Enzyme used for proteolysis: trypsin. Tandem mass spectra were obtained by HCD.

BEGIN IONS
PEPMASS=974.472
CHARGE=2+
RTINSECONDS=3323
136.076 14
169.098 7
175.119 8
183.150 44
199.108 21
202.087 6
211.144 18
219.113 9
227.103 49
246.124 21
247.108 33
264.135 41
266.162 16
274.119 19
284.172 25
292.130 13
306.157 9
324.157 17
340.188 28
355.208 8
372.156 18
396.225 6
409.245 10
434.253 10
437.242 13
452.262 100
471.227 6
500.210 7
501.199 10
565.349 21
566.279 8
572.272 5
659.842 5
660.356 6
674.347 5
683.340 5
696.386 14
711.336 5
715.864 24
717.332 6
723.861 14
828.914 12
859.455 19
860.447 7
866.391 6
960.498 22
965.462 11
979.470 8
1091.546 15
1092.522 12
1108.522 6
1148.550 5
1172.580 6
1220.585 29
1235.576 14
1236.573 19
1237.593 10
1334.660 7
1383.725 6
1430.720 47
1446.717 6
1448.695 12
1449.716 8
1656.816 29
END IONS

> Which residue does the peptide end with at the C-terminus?
That is lysine (K).

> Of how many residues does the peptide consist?
16 residues in total.

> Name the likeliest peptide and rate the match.
#1 QYPEPIEMTYMLPAHK [0.99]

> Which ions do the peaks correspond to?
* 136.076 = Imm-Y
* 169.098 = internal-PA
* 183.150 = internal-PI-CO
* 199.108 = internal-PE-CO
* 211.144 = internal-PI
* 227.103 = internal-PE
* 264.135 = a2
* 266.162 = y2-H2O
* 274.119 = b2-H2O
* 284.172 = y2
* 292.130 = b2
* 306.157 = internal-PAH
* 324.157 = internal-PEP
* 340.188 = internal-EPI
* 355.208 = y3
* 372.156 = b3-NH3
* 434.253 = y4-H2O
* 437.242 = internal-PEPI
* 452.262 = y4
* 471.227 = internal-PIEM
* 500.210 = b4-H2O
* 501.199 = b4-NH3
* 565.349 = y5
* 566.279 = internal-PEPIE
* 572.272 = internal-PIEMT
* 696.386 = y6
* 711.336 = b6-NH3
* 715.864 = y12++
* 828.914 = y14++
* 859.455 = y7
* 960.498 = y8
* 965.462 = precursor-H2O++
* 1091.546 = y9
* 1220.585 = y10
* 1430.720 = y12
* 1656.816 = y14

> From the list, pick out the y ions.
y2, y3, y4, y5, y6, y7, y8, y9, y10, y12 and y14.

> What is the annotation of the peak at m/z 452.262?
At m/z 452.262: y4, corresponding to the last 4 residues (PAHK), charge 1+.

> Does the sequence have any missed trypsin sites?
Count: 0.